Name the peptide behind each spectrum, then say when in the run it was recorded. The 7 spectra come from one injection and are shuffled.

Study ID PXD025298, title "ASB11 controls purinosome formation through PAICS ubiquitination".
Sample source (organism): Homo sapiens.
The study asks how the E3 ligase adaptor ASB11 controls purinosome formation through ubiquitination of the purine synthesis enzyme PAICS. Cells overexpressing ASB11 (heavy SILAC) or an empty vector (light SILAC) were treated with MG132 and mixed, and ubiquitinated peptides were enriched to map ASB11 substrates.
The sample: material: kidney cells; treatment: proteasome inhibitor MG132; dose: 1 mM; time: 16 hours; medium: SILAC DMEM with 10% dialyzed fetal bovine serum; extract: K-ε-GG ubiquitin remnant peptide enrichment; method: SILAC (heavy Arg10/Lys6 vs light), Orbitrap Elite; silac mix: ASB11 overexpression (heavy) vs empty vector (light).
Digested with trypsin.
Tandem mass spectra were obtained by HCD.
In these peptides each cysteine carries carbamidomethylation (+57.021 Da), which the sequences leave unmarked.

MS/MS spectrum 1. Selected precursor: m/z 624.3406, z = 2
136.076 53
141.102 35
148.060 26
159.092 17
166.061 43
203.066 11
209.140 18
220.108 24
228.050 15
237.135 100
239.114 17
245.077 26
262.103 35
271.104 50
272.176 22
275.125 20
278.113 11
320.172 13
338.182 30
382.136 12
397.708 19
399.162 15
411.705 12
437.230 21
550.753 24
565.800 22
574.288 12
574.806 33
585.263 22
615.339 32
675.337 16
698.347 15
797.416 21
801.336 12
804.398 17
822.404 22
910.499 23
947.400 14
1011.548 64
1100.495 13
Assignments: 271.104 (y2), 399.162 (y3), 585.263 (y5), 698.347 (y6), 797.416 (y7), 910.499 (y8), 1011.548 (y9), 574.806 (y10^2+), 237.135 (b2), 338.182 (b3), 382.136 (y3-17), 565.800 (y10-18^2+), 320.172 (b3-18), 209.140 (a2), 615.339 (prec-18^2+), 239.114 (internal-HT)
Hits:
1. VHTIVISVQHD | confident, 99%
Retention time: 37.0 min

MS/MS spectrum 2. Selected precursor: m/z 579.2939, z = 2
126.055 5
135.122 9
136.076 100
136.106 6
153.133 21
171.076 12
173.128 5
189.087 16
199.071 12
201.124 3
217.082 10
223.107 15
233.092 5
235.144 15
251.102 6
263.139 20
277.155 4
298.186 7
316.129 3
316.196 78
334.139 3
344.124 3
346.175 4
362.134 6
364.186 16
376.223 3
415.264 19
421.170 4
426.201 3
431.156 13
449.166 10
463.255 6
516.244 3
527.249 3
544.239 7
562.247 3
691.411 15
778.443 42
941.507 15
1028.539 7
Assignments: 153.133 (y1), 316.196 (y2), 415.264 (y3), 691.411 (y5), 778.443 (y6), 941.507 (y7), 1028.539 (y8), 217.082 (b2), 135.122 (y1-18), 136.106 (y1-17), 298.186 (y2-18), 199.071 (b2-18), 362.134 (b3-18), 449.166 (b4-18), 562.247 (b5-18), 189.087 (a2), 173.128 (internal-SI-28), 201.124 (internal-SI), 223.107 (internal-SY-28), 233.092 (internal-SY-18), 235.144 (internal-YV-28), 251.102 (internal-SY), 263.139 (internal-YV), 277.155 (internal-IY), 346.175 (internal-YSI-18), 364.186 (internal-YSI), 376.223 (internal-IYV), 426.201 (internal-YVY), 463.255 (internal-SIYV), 527.249 (internal-YSIY), 136.076 (imm Y)
Hits:
1. ESYSIYVYK[Label:13C(6)] | confident, 99%
Retention time: 45.6 min

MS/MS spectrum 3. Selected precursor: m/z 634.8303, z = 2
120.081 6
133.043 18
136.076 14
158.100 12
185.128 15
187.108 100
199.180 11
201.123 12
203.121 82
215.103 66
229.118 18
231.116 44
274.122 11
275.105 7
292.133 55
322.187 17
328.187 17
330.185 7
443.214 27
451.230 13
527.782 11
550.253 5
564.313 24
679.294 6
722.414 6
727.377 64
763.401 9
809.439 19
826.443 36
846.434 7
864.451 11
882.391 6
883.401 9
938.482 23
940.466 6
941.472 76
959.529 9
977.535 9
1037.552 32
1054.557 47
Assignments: 185.128 (y1), 322.187 (y2), 451.230 (y3), 564.313 (y4), 727.377 (y5), 826.443 (y6), 941.472 (y7), 1054.557 (y8), 527.782 (y8^2+), 215.103 (b2), 328.187 (b3), 443.214 (b4), 187.108 (a2), 201.123 (internal-LD-28), 229.118 (internal-LD), 136.076 (imm Y)
Hits:
1. DVLDVYIEHR[Label:13C(6)15N(4)] | confident, 99%
Retention time: 51.5 min

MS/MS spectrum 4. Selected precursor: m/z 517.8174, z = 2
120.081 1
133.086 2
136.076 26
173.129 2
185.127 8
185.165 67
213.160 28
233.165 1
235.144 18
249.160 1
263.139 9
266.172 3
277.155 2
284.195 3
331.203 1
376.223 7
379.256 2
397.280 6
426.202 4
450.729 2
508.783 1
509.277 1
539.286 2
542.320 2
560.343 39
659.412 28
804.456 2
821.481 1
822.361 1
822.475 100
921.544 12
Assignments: 185.127 (y1), 284.195 (y2), 397.280 (y3), 560.343 (y4), 659.412 (y5), 822.475 (y6), 921.544 (y7), 213.160 (b2), 376.223 (b3), 185.165 (a2), 235.144 (internal-VY-28), 249.160 (internal-YL-28), 263.139 (internal-VY), 277.155 (internal-YL), 426.202 (internal-YVY), 539.286 (internal-YVYL), 136.076 (imm Y)
Hits:
1. LVYVYLVR[Label:13C(6)15N(4)] | confident, 99%
Retention time: 58.5 min

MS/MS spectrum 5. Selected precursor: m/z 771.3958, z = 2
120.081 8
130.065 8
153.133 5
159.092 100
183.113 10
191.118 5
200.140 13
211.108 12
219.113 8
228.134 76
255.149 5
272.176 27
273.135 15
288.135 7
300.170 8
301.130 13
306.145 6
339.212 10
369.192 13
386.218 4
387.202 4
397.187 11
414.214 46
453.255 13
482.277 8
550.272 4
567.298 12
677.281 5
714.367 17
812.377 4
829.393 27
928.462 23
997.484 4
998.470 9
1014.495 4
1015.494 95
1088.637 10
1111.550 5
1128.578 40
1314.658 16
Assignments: 153.133 (y1), 339.212 (y2), 453.255 (y3), 567.298 (y4), 714.367 (y5), 829.393 (y6), 928.462 (y7), 1015.494 (y8), 1128.578 (y9), 1314.658 (y10), 228.134 (b2), 414.214 (b3), 550.272 (y4-17), 997.484 (y8-18), 998.470 (y8-17), 1111.550 (y9-17), 211.108 (b2-17), 397.187 (b3-17), 200.140 (a2), 386.218 (a3), 272.176 (internal-WL-28), 273.135 (internal-NW-28), 300.170 (internal-WL), 301.130 (internal-NW), 369.192 (internal-WLS-18), 387.202 (internal-WLS), 120.081 (imm F), 159.092 (imm W)
Hits:
1. LNWLSVDFNNWK[Label:13C(6)] | confident, 99%
Retention time: 80.0 min

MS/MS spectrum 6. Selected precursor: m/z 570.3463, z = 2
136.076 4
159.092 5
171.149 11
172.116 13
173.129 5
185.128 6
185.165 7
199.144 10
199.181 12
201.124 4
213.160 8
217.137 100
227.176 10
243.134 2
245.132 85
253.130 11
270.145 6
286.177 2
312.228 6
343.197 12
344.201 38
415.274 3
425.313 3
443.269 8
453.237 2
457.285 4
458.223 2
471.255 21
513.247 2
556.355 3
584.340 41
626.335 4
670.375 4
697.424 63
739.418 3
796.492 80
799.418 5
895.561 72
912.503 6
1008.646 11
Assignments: 185.128 (y1), 286.177 (y2), 343.197 (y3), 471.255 (y4), 584.340 (y5), 697.424 (y6), 796.492 (y7), 895.561 (y8), 1008.646 (y9), 245.132 (b2), 344.201 (b3), 443.269 (b4), 556.355 (b5), 217.137 (a2), 415.274 (a4), 171.149 (internal-VV-28), 185.165 (internal-LV-28), 199.144 (internal-VV), 199.181 (internal-LL-28), 213.160 (internal-LV), 227.176 (internal-LL), 312.228 (internal-LVV), 425.313 (internal-LVVL)
Hits:
1. MLVVLLQGTR[Label:13C(6)15N(4)] | confident, 99%
Retention time: 60.8 min

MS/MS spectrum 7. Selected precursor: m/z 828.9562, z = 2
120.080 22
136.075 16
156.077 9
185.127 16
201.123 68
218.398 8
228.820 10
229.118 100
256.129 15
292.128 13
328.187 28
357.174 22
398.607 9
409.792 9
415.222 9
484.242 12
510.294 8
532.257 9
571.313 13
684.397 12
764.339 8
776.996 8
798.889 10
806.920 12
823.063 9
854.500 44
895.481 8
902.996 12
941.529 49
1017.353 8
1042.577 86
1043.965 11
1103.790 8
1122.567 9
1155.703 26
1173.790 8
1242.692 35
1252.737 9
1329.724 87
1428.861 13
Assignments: 185.127 (y1), 357.174 (y3), 571.313 (y5), 684.397 (y6), 854.500 (y8), 941.529 (y9), 1042.577 (y10), 1242.692 (y12), 1329.724 (y13), 229.118 (b2), 328.187 (b3), 415.222 (b4), 484.242 (b5-18), 201.123 (a2)
Hits:
1. DLVSSLTSGLLTIGDR[Label:13C(6)15N(4)] | confident, 99%
Retention time: 92.2 min